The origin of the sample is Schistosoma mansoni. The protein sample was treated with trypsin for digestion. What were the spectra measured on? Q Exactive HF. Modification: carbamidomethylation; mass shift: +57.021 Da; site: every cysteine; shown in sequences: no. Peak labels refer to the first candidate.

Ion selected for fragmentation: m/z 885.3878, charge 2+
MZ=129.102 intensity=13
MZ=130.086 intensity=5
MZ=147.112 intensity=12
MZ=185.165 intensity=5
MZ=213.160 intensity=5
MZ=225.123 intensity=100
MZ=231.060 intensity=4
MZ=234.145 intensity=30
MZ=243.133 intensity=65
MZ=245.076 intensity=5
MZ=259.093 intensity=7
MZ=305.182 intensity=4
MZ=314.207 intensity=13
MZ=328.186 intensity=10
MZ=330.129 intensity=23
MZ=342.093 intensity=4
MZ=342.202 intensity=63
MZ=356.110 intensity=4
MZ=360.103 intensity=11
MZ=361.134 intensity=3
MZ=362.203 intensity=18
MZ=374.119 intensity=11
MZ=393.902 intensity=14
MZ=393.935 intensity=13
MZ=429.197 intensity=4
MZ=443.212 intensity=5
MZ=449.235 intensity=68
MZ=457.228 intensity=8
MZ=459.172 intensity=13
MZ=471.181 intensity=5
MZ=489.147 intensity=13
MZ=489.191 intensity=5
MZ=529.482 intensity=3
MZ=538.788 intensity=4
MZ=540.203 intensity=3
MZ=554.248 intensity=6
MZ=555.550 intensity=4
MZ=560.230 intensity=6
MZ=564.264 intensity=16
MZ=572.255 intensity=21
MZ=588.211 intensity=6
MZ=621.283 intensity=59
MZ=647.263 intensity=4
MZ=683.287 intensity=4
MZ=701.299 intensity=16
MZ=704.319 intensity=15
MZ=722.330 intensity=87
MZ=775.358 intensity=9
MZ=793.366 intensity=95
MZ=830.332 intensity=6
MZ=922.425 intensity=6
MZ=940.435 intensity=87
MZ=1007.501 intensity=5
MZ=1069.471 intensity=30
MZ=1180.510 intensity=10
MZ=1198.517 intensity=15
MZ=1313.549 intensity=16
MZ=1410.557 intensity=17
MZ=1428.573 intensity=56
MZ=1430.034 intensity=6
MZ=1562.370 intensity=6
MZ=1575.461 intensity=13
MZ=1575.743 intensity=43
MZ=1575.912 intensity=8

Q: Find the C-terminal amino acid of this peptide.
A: K, that is, lysine.

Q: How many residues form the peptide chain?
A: 17 residues long.

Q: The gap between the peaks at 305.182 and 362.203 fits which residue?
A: Spacing 57.021 -> glycine (G), residue mass 57.021.

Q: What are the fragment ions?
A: 147.112 (y1 +K), 234.145 (y2 +S), 305.182 (y3 +A), 362.203 (y4 +G), 449.235 (y5 +S), 564.264 (y6 +D), 621.283 (y7 +G), 722.330 (y8 +T), 793.366 (y9 +A), 940.435 (y10 +F), 1069.471 (y11 +E), 1198.517 (y12 +E), 1313.549 (y13 +D), 1428.573 (y14 +D), 243.133 (b2 +[+42.0106]-SI), 342.202 (b3 +V), 457.228 (b4 +D), 572.255 (b5 +D), 701.299 (b6 +E), 830.332 (b7 +E), 129.102 (y1-H2O), 130.086 (y1-NH3), 704.319 (y8-H2O), 775.358 (y9-H2O), 922.425 (y10-H2O), 1180.510 (y12-H2O), 1410.557 (y14-H2O), 225.123 (b2-H2O), 554.248 (b5-H2O), 683.287 (b6-H2O), 314.207 (a3), 185.165 (int. IV-CO), 213.160 (int. IV), 231.060 (int. DD), 245.076 (int. DE), 259.093 (int. EE), 328.186 (int. IVD), 330.129 (int. VDD), 342.093 (int. DDE-H2O), 356.110 (int. DEE-H2O), 360.103 (int. DDE), 361.134 (int. TGDS), 374.119 (int. DEE), 443.212 (int. IVDD), 459.172 (int. VDDE), 489.147 (int. DDEE)

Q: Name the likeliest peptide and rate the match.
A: [+42.0106]-SIVDDEEFATGDSGASK
Confidence: 99%
Next best: nothing close

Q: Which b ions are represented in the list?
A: b2, b3, b4, b5, b6 and b7.

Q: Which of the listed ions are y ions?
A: y1, y2, y3, y4, y5, y6, y7, y8, y9, y10, y11, y12, y13 and y14.

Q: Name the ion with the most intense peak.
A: Peak at m/z 225.123, assigned b2-H2O: the first 2 residues (SI), charge 1+ after loss of water.

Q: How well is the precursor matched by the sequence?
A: The theoretical m/z is 885.3892, which gives an error of -1.6 ppm.